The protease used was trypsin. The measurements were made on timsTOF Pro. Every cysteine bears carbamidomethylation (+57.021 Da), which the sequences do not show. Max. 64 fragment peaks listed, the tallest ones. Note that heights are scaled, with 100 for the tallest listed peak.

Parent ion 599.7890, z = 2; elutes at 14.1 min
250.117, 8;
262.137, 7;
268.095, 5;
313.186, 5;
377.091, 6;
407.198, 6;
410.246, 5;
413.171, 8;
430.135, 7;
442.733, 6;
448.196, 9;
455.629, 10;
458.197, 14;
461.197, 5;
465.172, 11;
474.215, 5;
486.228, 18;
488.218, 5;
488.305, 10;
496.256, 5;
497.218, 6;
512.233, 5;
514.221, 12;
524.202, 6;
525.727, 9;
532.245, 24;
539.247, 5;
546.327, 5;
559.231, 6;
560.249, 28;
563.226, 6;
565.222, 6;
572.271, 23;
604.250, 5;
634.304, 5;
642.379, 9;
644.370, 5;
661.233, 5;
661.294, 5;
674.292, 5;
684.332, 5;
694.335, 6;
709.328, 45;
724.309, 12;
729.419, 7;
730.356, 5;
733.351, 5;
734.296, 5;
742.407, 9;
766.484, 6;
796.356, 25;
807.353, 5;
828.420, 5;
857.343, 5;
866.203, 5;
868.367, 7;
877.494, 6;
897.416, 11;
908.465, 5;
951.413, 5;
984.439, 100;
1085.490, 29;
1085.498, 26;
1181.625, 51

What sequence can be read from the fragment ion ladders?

The neutral mass calculated from the precursor m/z 599.7890 and charge 2+ is 1197.563 Da.

y ladder as read from the C-terminus, with water plus a proton (19.018) as the base:
y2 262.137: +243.119 = maybe D + K, or G + W, or R + S; order not shown
y4 572.271: +310.134 = maybe F + Y; order not shown
y5 709.328: +137.057 = H
y6 796.356: +87.028 = S
y7 897.416: +101.060 = T
y8 984.439: +87.023 = S
y9 1085.490: +101.051 = T
Whole peptide (MH+) minus the last y ion: 113.08 = L/I

What the steps support is LTSTSH[310.134 Da][243.119 Da]; they leave the rest open. Any L could be I.

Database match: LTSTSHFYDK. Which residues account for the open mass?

- FY: calculated 310.132, observed 310.134
- DK: calculated 243.122, observed 243.119
Whole peptide: calculated 1197.567 Da, measured 1197.563.

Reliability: 0.99
Fragment ions: y8 at 984.439; y5 at 709.328; y9 at 1085.490; y6 at 796.356; y4 at 572.271; y7 at 897.416; int. HFY at 448.196; y2 at 262.137; y3-H2O at 407.198; int. HFYD at 563.226